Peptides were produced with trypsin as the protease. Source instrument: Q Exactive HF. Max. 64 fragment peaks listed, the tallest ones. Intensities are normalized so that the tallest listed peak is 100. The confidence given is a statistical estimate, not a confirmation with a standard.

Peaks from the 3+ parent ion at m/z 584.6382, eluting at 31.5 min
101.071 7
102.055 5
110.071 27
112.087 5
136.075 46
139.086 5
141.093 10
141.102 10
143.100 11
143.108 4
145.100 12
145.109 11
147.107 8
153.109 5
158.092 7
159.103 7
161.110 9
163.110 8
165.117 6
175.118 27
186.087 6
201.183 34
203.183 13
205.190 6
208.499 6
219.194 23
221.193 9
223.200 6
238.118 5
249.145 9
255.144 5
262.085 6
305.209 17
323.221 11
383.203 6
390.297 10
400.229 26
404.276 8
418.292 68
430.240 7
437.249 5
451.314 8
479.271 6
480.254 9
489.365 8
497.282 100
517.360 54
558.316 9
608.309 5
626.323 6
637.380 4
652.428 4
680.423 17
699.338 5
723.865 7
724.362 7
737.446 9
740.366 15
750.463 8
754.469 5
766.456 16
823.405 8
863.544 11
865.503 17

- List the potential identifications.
  [iTRAQ8plex]-LVYGQM[Oxidation]NEPPGAR
Probability: 99%

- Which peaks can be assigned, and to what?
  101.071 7 immonium Q
102.055 5 immonium E
110.071 27 ?
112.087 5 immonium R-NH3
136.075 46 immonium Y
139.086 5 ?
141.093 10 ?
141.102 10 ?
143.100 11 ?
143.108 4 ?
145.100 12 ?
145.109 11 ?
147.107 8 ?
153.109 5 ?
158.092 7 y1-NH3
159.103 7 ?
161.110 9 ?
163.110 8 ?
165.117 6 ?
175.118 27 y1
186.087 6 internal GQ
201.183 34 ?
203.183 13 ?
205.190 6 ?
208.499 6 ?
219.194 23 ?
221.193 9 ?
223.200 6 ?
238.118 5 ?
249.145 9 y5²⁺
255.144 5 ?
262.085 6 internal M[Oxidation]N
305.209 17 intact tag
323.221 11 ?
383.203 6 y4-NH3
390.297 10 a1
400.229 26 y4
404.276 8 ?
418.292 68 b1
430.240 7 ?
437.249 5 ?
451.314 8 ?
479.271 6 ?
480.254 9 y5-NH3
489.365 8 a2
497.282 100 y5
517.360 54 b2
558.316 9 ?
608.309 5 y6-H2O
626.323 6 y6
637.380 4 ?
652.428 4 a3
680.423 17 b3
699.338 5 ?
723.865 7 ?
724.362 7 ?
737.446 9 b4
740.366 15 y7
750.463 8 ?
754.469 5 ?
766.456 16 ?
823.405 8 y8-CH4SO
863.544 11 ?
865.503 17 b5

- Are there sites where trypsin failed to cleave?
  No.

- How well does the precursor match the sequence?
  The m/z calculates to 584.6399, so the error is -2.9 ppm.